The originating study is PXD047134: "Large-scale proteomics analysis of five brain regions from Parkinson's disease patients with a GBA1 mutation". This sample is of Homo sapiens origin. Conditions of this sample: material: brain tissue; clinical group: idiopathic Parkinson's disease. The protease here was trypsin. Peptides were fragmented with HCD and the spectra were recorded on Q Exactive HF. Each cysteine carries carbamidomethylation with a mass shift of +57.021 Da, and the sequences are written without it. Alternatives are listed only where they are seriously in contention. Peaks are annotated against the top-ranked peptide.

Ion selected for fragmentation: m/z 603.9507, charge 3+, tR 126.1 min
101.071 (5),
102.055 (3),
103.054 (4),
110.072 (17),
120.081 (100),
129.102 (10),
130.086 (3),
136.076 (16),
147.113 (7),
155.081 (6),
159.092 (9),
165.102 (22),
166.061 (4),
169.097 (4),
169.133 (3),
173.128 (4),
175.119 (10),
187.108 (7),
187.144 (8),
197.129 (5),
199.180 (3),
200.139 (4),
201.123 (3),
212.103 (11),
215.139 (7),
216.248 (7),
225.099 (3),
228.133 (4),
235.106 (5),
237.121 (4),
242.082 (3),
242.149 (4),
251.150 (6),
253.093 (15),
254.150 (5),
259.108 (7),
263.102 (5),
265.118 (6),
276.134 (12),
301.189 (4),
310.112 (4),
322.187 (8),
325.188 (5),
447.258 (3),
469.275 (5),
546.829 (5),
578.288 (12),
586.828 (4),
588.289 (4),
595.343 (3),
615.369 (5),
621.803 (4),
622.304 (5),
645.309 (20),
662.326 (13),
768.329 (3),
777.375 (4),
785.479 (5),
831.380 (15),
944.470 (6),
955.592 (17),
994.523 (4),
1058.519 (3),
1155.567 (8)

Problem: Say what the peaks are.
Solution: 175.119: y1 +R, 322.187: y2 +F, 588.289: y4 +HE, 645.309: y5 +G, 944.470: y7 +LW, 1058.519: y8 +N, 1155.567: y9 +P, 578.288: y9²⁺, 621.803: y10²⁺ +S, 276.134: b2 +FQ, 259.108: b2-NH3, 200.139: internal NL-CO, 212.103: internal PN, 228.133: internal NL, 325.188: internal PNL, 101.071: imm. Q, 102.055: imm. E, 110.072: imm. H, 120.081: imm. F, 136.076: imm. Y, 159.092: imm. W, 622.304: y10²⁺ M+1

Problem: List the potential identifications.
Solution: FQEYSPNLWGHEFR
Conf.: almost certain, 99%